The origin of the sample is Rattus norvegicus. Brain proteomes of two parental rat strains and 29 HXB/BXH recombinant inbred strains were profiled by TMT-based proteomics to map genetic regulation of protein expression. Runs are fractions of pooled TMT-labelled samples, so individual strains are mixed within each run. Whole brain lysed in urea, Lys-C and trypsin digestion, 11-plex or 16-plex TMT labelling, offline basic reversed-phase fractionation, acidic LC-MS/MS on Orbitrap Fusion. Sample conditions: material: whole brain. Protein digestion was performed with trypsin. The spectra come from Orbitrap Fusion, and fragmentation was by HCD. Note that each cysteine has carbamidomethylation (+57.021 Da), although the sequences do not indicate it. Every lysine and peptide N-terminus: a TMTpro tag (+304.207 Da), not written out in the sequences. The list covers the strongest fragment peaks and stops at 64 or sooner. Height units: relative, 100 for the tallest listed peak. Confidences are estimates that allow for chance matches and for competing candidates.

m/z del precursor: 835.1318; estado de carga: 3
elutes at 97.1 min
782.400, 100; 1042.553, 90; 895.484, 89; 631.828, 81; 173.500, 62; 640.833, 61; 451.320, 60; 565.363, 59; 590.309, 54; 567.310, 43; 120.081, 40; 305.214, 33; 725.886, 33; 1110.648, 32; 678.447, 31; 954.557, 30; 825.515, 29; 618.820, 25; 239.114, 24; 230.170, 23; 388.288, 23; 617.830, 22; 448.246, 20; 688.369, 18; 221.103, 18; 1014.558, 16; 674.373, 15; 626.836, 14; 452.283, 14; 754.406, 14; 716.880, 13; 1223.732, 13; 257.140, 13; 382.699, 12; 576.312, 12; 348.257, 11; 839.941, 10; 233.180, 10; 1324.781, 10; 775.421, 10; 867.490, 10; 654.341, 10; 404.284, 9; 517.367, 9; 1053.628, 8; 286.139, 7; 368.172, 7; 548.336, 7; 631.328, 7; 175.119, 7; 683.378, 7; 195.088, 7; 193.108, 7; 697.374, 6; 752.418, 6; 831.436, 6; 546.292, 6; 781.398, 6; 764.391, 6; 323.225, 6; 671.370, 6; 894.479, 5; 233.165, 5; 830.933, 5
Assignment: FDSQLFHTIGVEFLNK
Reliability: 99%
Elemental formula: C105[13C]14H181N23[15N]4O31 | Theoretical neutral mass: 2502.3768 Da | Precursor error: -1.3 ppm | Matched intensity: 75% | Bond coverage: 15 of 15 | Species: Rattus norvegicus | Measured neutral mass: 2502.374 Da | Residues the ladder does not order: none
Peak assignments: 451.320: y(1)+ | 565.363: y(2)+ | 678.447: y(3)+ | 825.515: y(4)+ | 954.557: y(5)+ | 1053.628: y(6)+ | 1110.648: y(7)+ | 1223.732: y(8)+ | 1324.781: y(9)+ | 452.283: b(1)+ | 567.310: b(2)+ | 654.341: b(3)+ | 782.400: b(4)+ | 895.484: b(5)+ | 1042.553: b(6)+ | 590.309: b(7)++ | 640.833: b(8)++ | 697.374: b(9)++ | 725.886: b(10)++ | 775.421: b(11)++ | 839.941: b(12)++ | 548.336: y(2)-NH3+ | 764.391: b(4)-H2O+ | 631.828: b(8)-H2O++ | 688.369: b(9)-H2O++ | 716.880: b(10)-H2O++ | 830.933: b(12)-H2O++ | 831.436: b(12)-NH3++ | 754.406: a(4)+ | 867.490: a(5)+ | 1014.558: a(6)+ | 221.103: internal-HT-H2O | 239.114: internal-HT | 286.139: internal-GVE | 120.081: Imm-F | 305.214: tag ion